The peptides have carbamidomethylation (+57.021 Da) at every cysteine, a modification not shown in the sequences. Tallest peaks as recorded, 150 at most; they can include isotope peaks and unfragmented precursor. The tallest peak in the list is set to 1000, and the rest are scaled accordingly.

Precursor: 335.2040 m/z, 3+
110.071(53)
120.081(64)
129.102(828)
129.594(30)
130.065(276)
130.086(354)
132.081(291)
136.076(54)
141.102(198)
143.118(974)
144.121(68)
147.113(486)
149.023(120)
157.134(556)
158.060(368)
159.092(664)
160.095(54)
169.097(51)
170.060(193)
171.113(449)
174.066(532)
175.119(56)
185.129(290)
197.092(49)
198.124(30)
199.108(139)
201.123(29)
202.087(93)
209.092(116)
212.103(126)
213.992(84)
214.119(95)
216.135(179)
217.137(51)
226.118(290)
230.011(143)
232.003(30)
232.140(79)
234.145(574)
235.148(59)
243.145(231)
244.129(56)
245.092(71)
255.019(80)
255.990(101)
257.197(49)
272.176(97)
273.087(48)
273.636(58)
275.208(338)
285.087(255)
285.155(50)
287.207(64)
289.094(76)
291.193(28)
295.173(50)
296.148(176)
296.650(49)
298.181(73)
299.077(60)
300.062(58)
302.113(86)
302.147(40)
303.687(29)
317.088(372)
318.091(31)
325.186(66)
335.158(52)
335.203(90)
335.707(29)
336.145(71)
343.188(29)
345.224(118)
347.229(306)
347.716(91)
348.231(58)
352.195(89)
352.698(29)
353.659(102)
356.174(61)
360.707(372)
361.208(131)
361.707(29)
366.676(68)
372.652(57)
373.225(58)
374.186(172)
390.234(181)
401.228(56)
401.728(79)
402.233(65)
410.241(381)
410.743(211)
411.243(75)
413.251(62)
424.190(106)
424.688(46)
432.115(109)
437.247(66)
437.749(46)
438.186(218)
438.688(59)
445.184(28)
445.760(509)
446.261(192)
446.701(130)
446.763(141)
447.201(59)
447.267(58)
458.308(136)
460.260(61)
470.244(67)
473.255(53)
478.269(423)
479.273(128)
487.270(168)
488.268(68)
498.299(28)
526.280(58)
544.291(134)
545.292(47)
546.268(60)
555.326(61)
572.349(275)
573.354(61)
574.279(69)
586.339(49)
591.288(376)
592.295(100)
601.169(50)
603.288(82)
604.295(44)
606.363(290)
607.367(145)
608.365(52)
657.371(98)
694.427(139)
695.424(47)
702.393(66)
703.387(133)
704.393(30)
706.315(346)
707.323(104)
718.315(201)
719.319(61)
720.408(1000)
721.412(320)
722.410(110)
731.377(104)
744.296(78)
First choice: LAVNKMISK, almost certain
Modified residues: none
Formula: C44H82N12O12S
Intensity explained: 44%
Backbone bonds with an ion: 8 of 8
Protein: Coatomer subunit gamma-1 (COPG1, Q9Y678)
Location: 209-217
Residues whose order the peaks leave open: none
Fragment assignments: 129.102 -> y1-H2O+, 130.086 -> y1-NH3+, 147.113 -> y1+, 157.134 -> a2+, 185.129 -> b2+, 216.135 -> y2-H2O+, 217.137 -> y2-H2O+ 13C, 234.145 -> y2+, 235.148 -> y2+ 13C, 285.155 -> internal-AVN, 295.173 -> y5-NH3++, 303.687 -> y5++, 335.203 -> precursor+++, 347.229 -> y3+, 348.231 -> y3+ 13C, 352.195 -> y6-NH3++, 352.698 -> y6-NH3++ 13C, 360.707 -> y6++, 361.208 -> y6++ 13C, 361.707 -> y6++ 13C2, 373.225 -> internal-KMI, 374.186 -> internal-NKM, 401.728 -> y7-NH3++, 402.233 -> y7-NH3++ 13C, 410.241 -> y7++, 410.743 -> y7++ 13C, 411.243 -> y7++ 13C2, 413.251 -> internal-AVNK, 437.247 -> y8-NH3++, 437.749 -> y8-NH3++ 13C, 445.760 -> y8++, 446.261 -> y8++ 13C, 446.763 -> y8++ 13C2, 447.267 -> y8++ 13C3, 460.260 -> y4-H2O+, 473.255 -> internal-VNKM, 478.269 -> y4+, 479.273 -> y4+ 13C, 487.270 -> internal-NKMI, 488.268 -> internal-NKMI 13C, 606.363 -> y5+, 607.367 -> y5+ 13C, 608.365 -> y5+ 13C2, 657.371 -> b6+, 702.393 -> y6-H2O+, 703.387 -> y6-NH3+, 704.393 -> y6-NH3+ 13C, 720.408 -> y6+, 721.412 -> y6+ 13C, 722.410 -> y6+ 13C2

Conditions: Sample origin: Homo sapiens. The peptides result from digestion with trypsin. Frag. method: HCD.